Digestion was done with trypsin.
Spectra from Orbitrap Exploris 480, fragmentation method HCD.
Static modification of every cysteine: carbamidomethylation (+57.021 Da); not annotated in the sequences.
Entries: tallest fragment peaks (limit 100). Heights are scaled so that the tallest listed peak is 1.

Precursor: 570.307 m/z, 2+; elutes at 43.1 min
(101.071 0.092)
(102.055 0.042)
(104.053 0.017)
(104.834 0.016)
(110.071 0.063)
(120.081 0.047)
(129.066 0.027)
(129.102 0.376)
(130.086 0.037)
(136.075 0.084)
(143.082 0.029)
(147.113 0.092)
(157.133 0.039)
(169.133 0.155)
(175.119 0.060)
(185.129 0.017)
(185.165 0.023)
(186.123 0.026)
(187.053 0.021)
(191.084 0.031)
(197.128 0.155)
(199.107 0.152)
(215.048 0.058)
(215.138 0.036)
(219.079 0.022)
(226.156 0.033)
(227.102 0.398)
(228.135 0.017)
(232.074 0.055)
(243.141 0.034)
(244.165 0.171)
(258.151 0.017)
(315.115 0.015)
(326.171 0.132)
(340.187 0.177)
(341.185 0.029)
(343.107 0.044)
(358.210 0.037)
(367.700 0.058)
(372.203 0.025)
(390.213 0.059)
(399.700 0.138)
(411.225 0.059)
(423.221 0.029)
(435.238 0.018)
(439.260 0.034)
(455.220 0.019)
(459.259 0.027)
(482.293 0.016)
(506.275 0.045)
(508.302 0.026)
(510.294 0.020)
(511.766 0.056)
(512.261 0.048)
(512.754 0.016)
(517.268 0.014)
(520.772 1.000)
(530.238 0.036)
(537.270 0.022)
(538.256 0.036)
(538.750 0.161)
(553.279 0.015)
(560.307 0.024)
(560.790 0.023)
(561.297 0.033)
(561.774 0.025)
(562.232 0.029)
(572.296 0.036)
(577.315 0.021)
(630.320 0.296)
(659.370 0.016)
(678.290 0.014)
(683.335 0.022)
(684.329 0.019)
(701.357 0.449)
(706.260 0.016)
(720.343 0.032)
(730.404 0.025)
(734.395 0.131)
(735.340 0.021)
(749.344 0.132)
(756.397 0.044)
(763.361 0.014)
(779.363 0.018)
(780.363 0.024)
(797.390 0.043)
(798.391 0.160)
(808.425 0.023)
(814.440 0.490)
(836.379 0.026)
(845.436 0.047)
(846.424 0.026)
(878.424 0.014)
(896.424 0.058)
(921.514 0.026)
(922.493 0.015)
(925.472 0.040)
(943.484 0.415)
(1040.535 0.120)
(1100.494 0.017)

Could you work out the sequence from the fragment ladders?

The 2+ precursor at m/z 570.307 corresponds to a neutral mass of 1138.599 Da.

y series, read from the C-terminus, starting from water plus a proton (19.018):
y1 147.113: +128.095 = K
y2 244.165: +97.052 = P
y3 358.210: +114.045 = N
y4 459.259: +101.049 = T
y6 630.320: +171.061 = possibly G + N
y7 701.357: +71.037 = A
y8 814.440: +113.083 = L/I
y9 943.484: +129.044 = E
y10 1040.535: +97.051 = P
From: last y ion; to: whole peptide (MH+); difference: 99.07 = V

Stepping through the b ions from the N-terminus, beginning from a proton (1.007):
b2 197.128: +196.121 = possibly P + V
b3 326.171: +129.043 = E
b5 510.294: +184.123 = possibly A + L/I

From these steps alone: VPELA<gap 171.061>TNPK. L stands for leucine or isoleucine, which have the same mass.

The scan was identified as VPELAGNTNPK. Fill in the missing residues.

The gap of 171.061 is GN, calculated 171.064.
Whole peptide: calculated 1138.598 Da, measured 1138.599.

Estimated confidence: 99%
Fragment annotation: int AG-CO 101.071, Imm-E 102.055, int AG 129.066, y1-H2O 129.102, y1-NH3 130.086, y1 147.113, int LA-CO 157.133, a2 169.133, int LA 185.129, b2 197.128, int PE-CO 199.107, y2-H2O 226.156, int PE 227.102, y2 244.165, b3 326.171, int PEL 340.187, y3-NH3 341.185, y3 358.210, int PELA 411.225, y4 459.259, a5 482.293, b5 510.294, y10-H2O 2+ 511.766, y10-NH3 2+ 512.261, y10 2+ 520.772, precursor-H2O 2+ 561.297, y6 630.320, y7-NH3 684.329, y7 701.357, y8 814.440, y9-H2O 925.472, y9 943.484, y10 1040.535